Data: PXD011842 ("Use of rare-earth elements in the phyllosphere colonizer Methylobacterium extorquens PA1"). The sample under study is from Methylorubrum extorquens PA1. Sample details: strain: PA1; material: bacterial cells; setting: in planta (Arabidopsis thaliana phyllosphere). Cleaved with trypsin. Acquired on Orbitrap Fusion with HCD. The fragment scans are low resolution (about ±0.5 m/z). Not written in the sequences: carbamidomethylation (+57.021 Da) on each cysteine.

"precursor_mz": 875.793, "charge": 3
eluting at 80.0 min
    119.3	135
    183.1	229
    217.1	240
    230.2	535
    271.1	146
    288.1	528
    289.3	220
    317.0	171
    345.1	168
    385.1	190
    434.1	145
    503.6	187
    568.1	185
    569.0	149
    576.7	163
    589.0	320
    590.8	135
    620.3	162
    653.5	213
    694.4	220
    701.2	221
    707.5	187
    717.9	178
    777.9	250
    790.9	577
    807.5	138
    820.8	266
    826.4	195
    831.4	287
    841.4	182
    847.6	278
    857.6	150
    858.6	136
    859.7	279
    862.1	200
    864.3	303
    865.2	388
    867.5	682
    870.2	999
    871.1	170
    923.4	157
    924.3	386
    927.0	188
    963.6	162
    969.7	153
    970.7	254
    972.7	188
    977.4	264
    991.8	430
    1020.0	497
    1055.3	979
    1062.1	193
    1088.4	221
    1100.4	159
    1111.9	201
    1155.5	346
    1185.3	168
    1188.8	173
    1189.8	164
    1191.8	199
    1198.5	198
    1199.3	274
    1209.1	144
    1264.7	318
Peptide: TQSSIAVSPDGERWLLLNASPDIR
Confidence: 0.90
Mods: none; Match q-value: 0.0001; Taxon: Methylorubrum extorquens; Neutral mass: 2624.357 Da; Residues whose order the peaks leave open: T1-Q2, S4-I5, A6-D10, G11-D22, I23-R24
Peak annotations: 230.2 (b2); 271.1 (y2-NH3); 288.1 (y2); 317.0 (b3); 385.1 (y3-H2O); 820.8 (y14++); 862.1 (b16-H2O++); 867.5 (y8-H2O); 1020.0 (b19++ or y18++); 1055.3 (y19++); 1155.5 (y21++); 1198.5 (y22++)